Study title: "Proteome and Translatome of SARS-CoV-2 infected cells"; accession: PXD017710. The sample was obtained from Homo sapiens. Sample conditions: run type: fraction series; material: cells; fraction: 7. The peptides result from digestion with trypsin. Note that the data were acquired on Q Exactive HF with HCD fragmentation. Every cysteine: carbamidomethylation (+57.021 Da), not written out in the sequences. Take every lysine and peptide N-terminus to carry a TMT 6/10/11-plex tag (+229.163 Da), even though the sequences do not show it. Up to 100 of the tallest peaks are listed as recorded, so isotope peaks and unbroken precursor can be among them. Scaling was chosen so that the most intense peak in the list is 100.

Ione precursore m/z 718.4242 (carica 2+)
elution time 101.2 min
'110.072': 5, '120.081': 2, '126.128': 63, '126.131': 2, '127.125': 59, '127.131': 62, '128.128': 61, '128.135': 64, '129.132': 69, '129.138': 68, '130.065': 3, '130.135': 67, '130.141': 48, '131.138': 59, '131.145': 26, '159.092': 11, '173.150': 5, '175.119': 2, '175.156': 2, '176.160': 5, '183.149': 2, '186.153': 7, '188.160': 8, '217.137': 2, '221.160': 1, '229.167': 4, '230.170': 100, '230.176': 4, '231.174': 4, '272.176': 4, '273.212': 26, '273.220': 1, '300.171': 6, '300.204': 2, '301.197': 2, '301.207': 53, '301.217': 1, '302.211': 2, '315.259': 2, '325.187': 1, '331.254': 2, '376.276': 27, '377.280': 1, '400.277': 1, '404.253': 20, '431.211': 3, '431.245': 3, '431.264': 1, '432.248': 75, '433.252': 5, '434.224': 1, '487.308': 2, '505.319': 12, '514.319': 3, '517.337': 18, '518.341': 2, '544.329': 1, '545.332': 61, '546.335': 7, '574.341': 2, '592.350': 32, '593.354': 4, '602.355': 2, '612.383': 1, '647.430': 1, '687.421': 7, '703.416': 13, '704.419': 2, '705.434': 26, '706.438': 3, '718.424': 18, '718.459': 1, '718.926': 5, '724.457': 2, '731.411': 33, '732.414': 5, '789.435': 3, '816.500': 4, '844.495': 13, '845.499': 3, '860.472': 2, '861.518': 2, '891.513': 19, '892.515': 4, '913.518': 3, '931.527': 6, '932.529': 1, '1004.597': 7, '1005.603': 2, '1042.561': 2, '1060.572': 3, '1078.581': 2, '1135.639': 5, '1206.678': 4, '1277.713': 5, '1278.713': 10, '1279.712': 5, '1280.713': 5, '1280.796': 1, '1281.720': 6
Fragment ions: 126.128 reporter ion; 126.131 reporter ion; 127.125 reporter ion; 127.131 reporter ion; 128.128 reporter ion; 128.135 reporter ion; 129.132 reporter ion; 129.138 reporter ion; 130.135 reporter ion; 130.141 reporter ion; 131.138 reporter ion; 131.145 reporter ion; 159.092 imm. W; 230.170 intact tag; 231.174 intact tag isotope; 272.176 int LW-CO; 273.212 a1; 300.171 int LW; 301.207 b1; 302.211 b1 isotope; 376.276 y1; 377.280 y1 isotope; 404.253 a2; 431.211 int MLW; 432.248 b2; 433.252 b2 isotope; 487.308 y2-H2O; 505.319 y2; 517.337 a3; 518.341 a3 isotope; 545.332 b3; 546.335 b3 isotope; 574.341 y3-H2O; 592.350 y3; 593.354 y3 isotope; 687.421 y4-H2O; 703.416 a4; 704.419 a4 isotope; 705.434 y4; 706.438 y4 isotope; 718.424 parent++; 718.926 parent++ isotope; 731.411 b4; 732.414 b4 isotope; 816.500 a5; 844.495 b5; 845.499 b5 isotope; 891.513 y5; 892.515 y5 isotope; 913.518 b6-H2O; 931.527 b6; 932.529 b6 isotope; 1004.597 y6; 1005.603 y6 isotope; 1042.561 b7-H2O; 1060.572 b7; 1135.639 y7
Potential peptides:
1) AMLWLSEK 0.99
PTMs: only the fixed ones; Molecular formula: C61[13C]8H112N12[15N]2O16S; Calculated monoisotopic mass: 1434.8311 Da; Bonds covered: 7 of 7; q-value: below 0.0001; Source protein: ATP-dependent 6-phosphofructokinase, liver type (PFKL, P17858); Location: 682-689; Protein's organism: Homo sapiens; Precursor neutral mass: 1434.834 Da; Order not fixed by the main ion series: none